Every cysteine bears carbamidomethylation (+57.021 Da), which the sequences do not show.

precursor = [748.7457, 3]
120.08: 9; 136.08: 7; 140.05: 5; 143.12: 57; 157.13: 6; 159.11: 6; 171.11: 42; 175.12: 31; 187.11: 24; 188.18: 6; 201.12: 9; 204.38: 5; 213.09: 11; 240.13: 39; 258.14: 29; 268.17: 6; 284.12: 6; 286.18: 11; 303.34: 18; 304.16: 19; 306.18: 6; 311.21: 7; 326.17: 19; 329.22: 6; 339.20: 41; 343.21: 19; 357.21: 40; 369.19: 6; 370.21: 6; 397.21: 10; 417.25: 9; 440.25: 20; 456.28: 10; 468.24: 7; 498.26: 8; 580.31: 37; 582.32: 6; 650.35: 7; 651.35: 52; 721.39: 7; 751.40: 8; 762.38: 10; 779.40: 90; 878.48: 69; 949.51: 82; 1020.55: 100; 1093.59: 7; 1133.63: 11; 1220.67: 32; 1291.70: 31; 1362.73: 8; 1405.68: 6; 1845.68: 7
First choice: AVSVVTPDLAASLAAVQAYLER (0.99)
Formula: C100H166N26O32
Backbone bonds with an ion: 17 of 21
Measured neutral mass: 2243.215 Da
Order taken from the database: A1-V2, T6-L9
Peak identities:
120.08: 9 "n/a"; 136.08: 7 "Imm-Y"; 140.05: 5 "n/a"; 143.12: 57 "a2"; 157.13: 6 "n/a"; 159.11: 6 "internal-VS-CO"; 171.11: 42 "b2"; 175.12: 31 "y1"; 187.11: 24 "internal-VS"; 188.18: 6 "n/a"; 201.12: 9 "internal-VT"; 204.38: 5 "n/a"; 213.09: 11 "internal-PD"; 240.13: 39 "b3-H2O"; 258.14: 29 "b3"; 268.17: 6 "internal-VSV-H2O"; 284.12: 6 "n/a"; 286.18: 11 "internal-VSV"; 303.34: 18 "n/a"; 304.16: 19 "y2"; 306.18: 6 "n/a"; 311.21: 7 "n/a"; 326.17: 19 "internal-PDL"; 329.22: 6 "a4"; 339.20: 41 "b4-H2O"; 343.21: 19 "n/a"; 357.21: 40 "b4"; 369.19: 6 "n/a"; 370.21: 6 "internal-AAVQ"; 397.21: 10 "internal-PDLA"; 417.25: 9 "y3"; 440.25: 20 "n/a"; 456.28: 10 "b5"; 468.24: 7 "internal-PDLAA"; 498.26: 8 "n/a"; 580.31: 37 "y4"; 582.32: 6 "n/a"; 650.35: 7 "n/a"; 651.35: 52 "y5"; 721.39: 7 "n/a"; 751.40: 8 "b8-H2O"; 762.38: 10 "y6-NH3"; 779.40: 90 "y6"; 878.48: 69 "y7"; 949.51: 82 "y8"; 1020.55: 100 "y9"; 1093.59: 7 "b12-H2O"; 1133.63: 11 "y10"; 1220.67: 32 "y11"; 1291.70: 31 "y12"; 1362.73: 8 "y13"; 1405.68: 6 "n/a"; 1845.68: 7 "n/a"

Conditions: Cleaved with trypsin. What were the spectra measured on? Q Exactive HF.